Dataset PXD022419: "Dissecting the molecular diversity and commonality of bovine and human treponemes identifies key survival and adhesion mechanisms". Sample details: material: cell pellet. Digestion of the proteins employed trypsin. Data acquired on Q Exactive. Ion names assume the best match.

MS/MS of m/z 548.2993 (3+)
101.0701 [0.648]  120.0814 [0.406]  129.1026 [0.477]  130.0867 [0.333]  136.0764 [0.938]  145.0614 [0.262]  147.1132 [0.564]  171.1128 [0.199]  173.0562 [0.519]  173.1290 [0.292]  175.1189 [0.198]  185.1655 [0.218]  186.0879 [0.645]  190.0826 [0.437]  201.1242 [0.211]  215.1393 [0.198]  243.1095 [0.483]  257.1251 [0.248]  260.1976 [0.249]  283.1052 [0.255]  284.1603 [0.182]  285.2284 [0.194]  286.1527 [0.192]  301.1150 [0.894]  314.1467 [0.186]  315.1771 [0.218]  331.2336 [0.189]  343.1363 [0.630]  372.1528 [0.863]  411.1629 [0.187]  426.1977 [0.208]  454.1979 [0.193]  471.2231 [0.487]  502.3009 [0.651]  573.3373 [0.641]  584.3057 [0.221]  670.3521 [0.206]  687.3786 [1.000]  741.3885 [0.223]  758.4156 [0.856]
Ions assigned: 147.1132 = y1 +K; 260.1976 = y2 +L; 331.2336 = y3 +A; 502.3009 = y5 +GN; 573.3373 = y6 +A; 687.3786 = y7 +N; 758.4156 = y8 +A; 173.0562 = b2 +DG; 301.1150 = b3 +Q; 372.1528 = b4 +A; 471.2231 = b5 +V; 584.3057 = b6 +I; 129.1026 = y1-18; 130.0867 = y1-17; 670.3521 = y7-17; 741.3885 = y8-17; 283.1052 = b3-18; 454.1979 = b5-17; 145.0614 = a2; 171.1128 = internal AV; 173.1290 = internal SL-28; 186.0879 = internal GQ; 201.1242 = internal SL; 215.1393 = internal IT; 243.1095 = internal NAG; 257.1251 = internal GQA; 314.1467 = internal ANAG; 101.0701 = Q immonium
Assignment: DGQAVITSLANAGNALK
Conf.: firm
Chemical formula: C69H119N21O25
Calculated mass: 1641.8686 Da
Mass error: +4.5 ppm
Bond coverage: 12 of 16
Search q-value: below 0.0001
Source protein: Carbamate kinase (HMPREF9195_01152, A0AA87TGI9)